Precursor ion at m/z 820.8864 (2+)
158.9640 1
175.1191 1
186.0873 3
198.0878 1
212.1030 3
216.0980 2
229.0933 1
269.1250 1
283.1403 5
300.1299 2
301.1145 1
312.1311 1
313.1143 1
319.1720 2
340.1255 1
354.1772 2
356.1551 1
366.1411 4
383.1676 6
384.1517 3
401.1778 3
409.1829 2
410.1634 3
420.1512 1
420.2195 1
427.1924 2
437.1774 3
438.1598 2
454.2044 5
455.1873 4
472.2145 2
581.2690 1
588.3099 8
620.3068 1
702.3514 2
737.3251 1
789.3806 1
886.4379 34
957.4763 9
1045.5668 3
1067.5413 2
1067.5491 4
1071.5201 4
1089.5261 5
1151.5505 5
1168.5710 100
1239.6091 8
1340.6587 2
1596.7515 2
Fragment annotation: 175.1191 is y1; 319.1720 is y3; 420.2195 is y4; 588.3099 is y6; 702.3514 is y7; 789.3806 is y8; 886.4379 is y9; 957.4763 is y10; 1071.5201 is y11; 1168.5710 is y12; 1239.6091 is y13; 620.3068 is y13 2+; 1340.6587 is y14; 186.0873 is b2; 300.1299 is b3; 401.1778 is b4; 472.2145 is b5; 1151.5505 is y12-NH3; 383.1676 is b4-H2O; 384.1517 is b4-NH3; 454.2044 is b5-H2O; 455.1873 is b5-NH3; 737.3251 is b8-NH3; 198.0878 is int(NT-H2O); 212.1030 is int(PN); 216.0980 is int(NT); 229.0933 is int(NN); 283.1403 is int(APN); 354.1772 is int(APNA); 581.2690 is int(PNAPSN)
Likeliest peptide: ANNTAPNAPSNPATGSR selected as M+1
Posterior probability: 90%
PTMs: none
Formula: C65H106N24O26
Calculated mass: 1638.7710 Da
Share of listed intensity explained: 84%
From protein: Putative Surface associated S-layer protein (NCAV_0187, A0A2K5AP30)
Taxon: Candidatus Nitrosocaldus
Precursor neutral mass: 1639.758 Da (M+1 peak)

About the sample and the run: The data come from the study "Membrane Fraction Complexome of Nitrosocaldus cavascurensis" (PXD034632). Species of origin: Candidatus Nitrosocaldus cavascurensis. Recorded for this sample: material: cell membrane fraction; medium: freshwater medium with 1 mM ammonium chloride and 1 mM pyruvate; setting: bioreactor batch culture at 68 °C, pH 7.0; extract: n-dodecyl-beta-D-maltoside solubilized membrane proteins, blue-native PAGE gel bands. The proteins were cleaved with trypsin. Instrument for these spectra: Q Exactive HF. The peak lists were processed by MaxQuant, which moves fragments of known charge to their 1+ m/z.